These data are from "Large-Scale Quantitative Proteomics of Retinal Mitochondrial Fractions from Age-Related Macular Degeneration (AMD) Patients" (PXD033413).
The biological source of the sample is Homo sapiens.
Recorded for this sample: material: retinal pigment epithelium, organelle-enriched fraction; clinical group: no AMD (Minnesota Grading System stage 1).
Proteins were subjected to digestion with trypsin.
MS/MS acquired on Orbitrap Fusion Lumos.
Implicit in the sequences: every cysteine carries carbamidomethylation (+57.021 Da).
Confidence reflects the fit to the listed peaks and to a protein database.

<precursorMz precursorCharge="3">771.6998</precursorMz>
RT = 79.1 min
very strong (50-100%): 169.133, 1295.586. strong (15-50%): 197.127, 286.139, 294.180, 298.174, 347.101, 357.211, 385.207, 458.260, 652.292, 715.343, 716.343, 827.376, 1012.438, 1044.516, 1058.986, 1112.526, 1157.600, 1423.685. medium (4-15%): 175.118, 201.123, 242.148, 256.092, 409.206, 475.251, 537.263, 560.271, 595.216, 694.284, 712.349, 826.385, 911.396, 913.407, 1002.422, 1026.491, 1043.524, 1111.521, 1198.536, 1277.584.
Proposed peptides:
#1 PVTFDCAVKPSVTCVDQDFK (99%)
Chemical formula: C101H157N25O33S2 | Mass error: -1.8 ppm | Cleavages seen: 13 of 19 | Protein: TM2 domain-containing protein 3 (TM2D3, Q9BRN9) | Organism: Homo sapiens | Residues the ladder does not order: P1-V2, F4-D5, C6-V8, C14-V15, F19-K20
Fragment ions: a2 (169.13), y11 (1295.59), b2 (197.13), y2 (294.18), y8 (1012.44), y18²⁺ (1058.99), b3 (298.17), y12 (1423.69), PSVT internal (385.21), DCA internal (347.10), y5 (652.29), b5 (560.27), y10 (1198.54), y4 (537.26), y9 (1111.52), y7 (911.40), y12²⁺ (712.35), y3 (409.21), VT internal (201.12), y11-H2O (1277.58)